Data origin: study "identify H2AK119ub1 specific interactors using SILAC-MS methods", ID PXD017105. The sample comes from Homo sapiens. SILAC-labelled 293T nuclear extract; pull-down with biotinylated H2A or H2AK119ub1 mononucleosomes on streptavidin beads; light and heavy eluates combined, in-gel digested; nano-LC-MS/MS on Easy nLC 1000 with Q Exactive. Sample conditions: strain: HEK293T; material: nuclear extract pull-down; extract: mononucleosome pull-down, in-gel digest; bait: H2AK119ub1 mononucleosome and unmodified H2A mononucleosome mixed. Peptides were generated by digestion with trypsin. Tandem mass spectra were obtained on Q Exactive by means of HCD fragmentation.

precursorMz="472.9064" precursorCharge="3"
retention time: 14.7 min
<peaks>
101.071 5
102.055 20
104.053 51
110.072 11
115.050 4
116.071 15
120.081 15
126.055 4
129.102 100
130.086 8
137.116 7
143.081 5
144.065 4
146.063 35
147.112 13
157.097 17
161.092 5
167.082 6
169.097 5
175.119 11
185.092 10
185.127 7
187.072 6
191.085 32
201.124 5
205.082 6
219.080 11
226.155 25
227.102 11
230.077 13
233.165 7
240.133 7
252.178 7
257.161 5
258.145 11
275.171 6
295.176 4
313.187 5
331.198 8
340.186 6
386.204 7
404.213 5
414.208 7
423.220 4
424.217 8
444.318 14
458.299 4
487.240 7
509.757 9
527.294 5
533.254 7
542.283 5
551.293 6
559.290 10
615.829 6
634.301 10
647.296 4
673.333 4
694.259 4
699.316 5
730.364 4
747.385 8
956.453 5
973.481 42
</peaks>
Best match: MSPKPELTEEQK (99%)
Modified residues: none
Share of listed intensity explained: 53%
Bonds covered: 9 of 11
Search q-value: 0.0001
Protein: Centrin-2 (CETN2, P41208)
Position in protein: 19-30
Measured neutral mass: 1415.697 Da
Residues whose order the peaks leave open: M1-S2, P5-E6
Ion assignments: y1-H2O at 129.10 | imm M at 104.05 | y8 at 973.48 | a2 at 191.09 | imm E at 102.06 | y1 at 147.11 | b2 at 219.08 | y2-NH3 at 258.15 | y5 at 634.30 | y1-NH3 at 130.09 | y6 at 747.39 | y3-H2O at 386.20 | y4 at 533.25 | y8^2+ at 487.24 | PEL internal at 340.19 | y2 at 275.17 | y9^2+ at 551.29 | y3 at 404.21 | y2-H2O at 257.16 | PELTEE internal at 699.32 | y8-NH3 at 956.45 | SPK internal at 313.19 | y9-H2O^2+ at 542.28 | imm Q at 101.07 | SPK-H2O internal at 295.18 | y6-NH3 at 730.36